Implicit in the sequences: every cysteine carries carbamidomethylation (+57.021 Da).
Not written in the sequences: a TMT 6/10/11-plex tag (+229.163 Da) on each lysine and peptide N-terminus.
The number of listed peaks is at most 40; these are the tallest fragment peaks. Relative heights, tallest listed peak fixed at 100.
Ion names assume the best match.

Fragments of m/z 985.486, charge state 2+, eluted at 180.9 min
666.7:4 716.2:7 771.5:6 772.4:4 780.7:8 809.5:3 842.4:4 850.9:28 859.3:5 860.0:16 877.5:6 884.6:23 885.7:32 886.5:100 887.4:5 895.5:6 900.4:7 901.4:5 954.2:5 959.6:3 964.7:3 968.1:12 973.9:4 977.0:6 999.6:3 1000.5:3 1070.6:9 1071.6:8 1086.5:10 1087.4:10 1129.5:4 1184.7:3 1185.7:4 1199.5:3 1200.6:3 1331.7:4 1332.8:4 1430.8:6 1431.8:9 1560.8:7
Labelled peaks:
* 771.5 = b6
* 772.4 = b6 iso1
* 884.6 = b7
* 900.4 = y8
* 901.4 = y8 iso1
* 999.6 = b8
* 1070.6 = b9
* 1071.6 = b9 iso1
* 1086.5 = y10
* 1184.7 = b10
* 1199.5 = y11
* 1200.6 = y11 iso1
* 1331.7 = b11
* 1332.8 = b11 iso1
* 1430.8 = b12
Call: SGLGQVIDANM(+15.99)VEGTAY (prob. 90%)
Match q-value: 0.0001 | Source protein: Alpha-methylacyl-CoA racemase (Amacr, P70473) | Position in protein: 174-190 | Species: Rattus norvegicus | Termini: one end was not made by the enzyme | Residues whose order the peaks leave open: S1-V6, E13-Y17

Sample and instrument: The biological source of the sample is Rattus norvegicus. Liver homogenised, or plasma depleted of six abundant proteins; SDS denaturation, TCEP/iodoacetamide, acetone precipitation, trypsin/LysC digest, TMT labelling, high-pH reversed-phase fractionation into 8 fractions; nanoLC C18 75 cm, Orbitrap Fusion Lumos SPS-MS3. Digestion of the proteins employed trypsin. Instrument: Orbitrap Fusion Lumos (fragmentation by CID). Fragment tolerance: 0.5 m/z.